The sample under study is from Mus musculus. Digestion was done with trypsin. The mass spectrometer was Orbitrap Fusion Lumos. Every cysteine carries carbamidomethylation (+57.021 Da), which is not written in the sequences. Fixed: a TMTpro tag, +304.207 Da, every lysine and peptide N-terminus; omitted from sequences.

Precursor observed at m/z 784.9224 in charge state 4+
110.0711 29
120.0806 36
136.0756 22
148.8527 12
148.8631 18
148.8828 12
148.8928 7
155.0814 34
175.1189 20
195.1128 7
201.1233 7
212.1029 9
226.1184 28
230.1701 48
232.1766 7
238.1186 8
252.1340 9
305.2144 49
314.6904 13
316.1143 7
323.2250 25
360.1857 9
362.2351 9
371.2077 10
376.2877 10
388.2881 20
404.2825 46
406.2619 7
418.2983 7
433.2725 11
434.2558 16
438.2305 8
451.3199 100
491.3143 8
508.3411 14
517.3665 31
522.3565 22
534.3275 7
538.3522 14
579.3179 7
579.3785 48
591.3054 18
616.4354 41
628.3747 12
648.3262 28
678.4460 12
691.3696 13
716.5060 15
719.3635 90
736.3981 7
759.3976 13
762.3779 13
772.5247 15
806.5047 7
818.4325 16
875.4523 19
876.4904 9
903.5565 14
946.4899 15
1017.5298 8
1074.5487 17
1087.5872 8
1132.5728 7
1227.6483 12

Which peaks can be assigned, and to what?
y1 451.3199
b5 719.3635
whole tag 305.2144
y3 579.3785
imm(F) 120.0806
int(AGP) 226.1184
b4 648.3262
y2 522.3565
b7 875.4523
b3 591.3054
b10 1074.5487
b6 818.4325
b8 946.4899
y7 903.5565
a5 691.3696
y4 678.4460
int(GPP) 252.1340
b1 362.2351
y22-NH3^2+ 1087.5872
b9 1017.5298
y6 806.5047

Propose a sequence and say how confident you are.
GNDGAVGAAGPPGPTGPTGPPGFPGAVGAK (high, 99%)

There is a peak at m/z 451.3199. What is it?
m/z 451.3199 is labelled y1, which refers to the last residue (K), charge 1+.